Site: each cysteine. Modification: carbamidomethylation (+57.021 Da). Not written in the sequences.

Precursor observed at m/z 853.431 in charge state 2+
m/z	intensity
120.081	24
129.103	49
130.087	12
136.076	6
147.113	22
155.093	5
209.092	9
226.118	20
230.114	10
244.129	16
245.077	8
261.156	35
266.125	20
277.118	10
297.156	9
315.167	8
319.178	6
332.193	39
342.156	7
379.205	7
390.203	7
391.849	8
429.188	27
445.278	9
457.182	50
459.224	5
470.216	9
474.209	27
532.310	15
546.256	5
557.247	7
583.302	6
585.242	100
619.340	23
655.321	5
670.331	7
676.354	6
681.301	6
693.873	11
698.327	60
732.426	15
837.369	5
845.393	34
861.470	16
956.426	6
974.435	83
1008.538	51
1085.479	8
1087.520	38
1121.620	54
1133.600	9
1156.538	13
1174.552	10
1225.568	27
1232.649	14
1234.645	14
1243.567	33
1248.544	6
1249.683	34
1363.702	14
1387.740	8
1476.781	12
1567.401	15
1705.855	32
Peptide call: DGFHQIFELSSIANK, 99%
Molecular formula: C77H116N20O24 | Calculated monoisotopic mass: 1704.8471 Da | Explained intensity: 79% | Protein: Methionine--tRNA ligase (metG, A0A0B7GWC0) | Protein positions: 452-466 | Observed mass: 1704.847 Da
Peak assignments: 120.081 -> F immonium, 129.103 -> y1-H2O, 130.087 -> y1-NH3, 147.113 -> y1, 244.129 -> y2-NH3, 261.156 -> y2, 266.125 -> int HQ, 277.118 -> int FE, 315.167 -> y3-NH3, 332.193 -> y3, 342.156 -> int GFH, 390.203 -> int IFE, 429.188 -> a4, 445.278 -> y4, 457.182 -> b4, 470.216 -> int GFHQ, 532.310 -> y5, 557.247 -> a5, 585.242 -> b5, 619.340 -> y6, 670.331 -> a6, 681.301 -> b6-NH3, 693.873 -> y12 2+, 698.327 -> b6, 732.426 -> y7, 845.393 -> b7, 861.470 -> y8, 956.426 -> b8-H2O, 974.435 -> b8, 1008.538 -> y9, 1087.520 -> b9, 1121.620 -> y10, 1156.538 -> b10-H2O, 1174.552 -> b10, 1232.649 -> y11-NH3, 1243.567 -> b11-H2O, 1249.683 -> y11, 1705.855 -> p

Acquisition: Experimental condition: organism: Treponema phagedenis; material: cell pellet. Proteolytic enzyme: trypsin. Recorded on Q Exactive.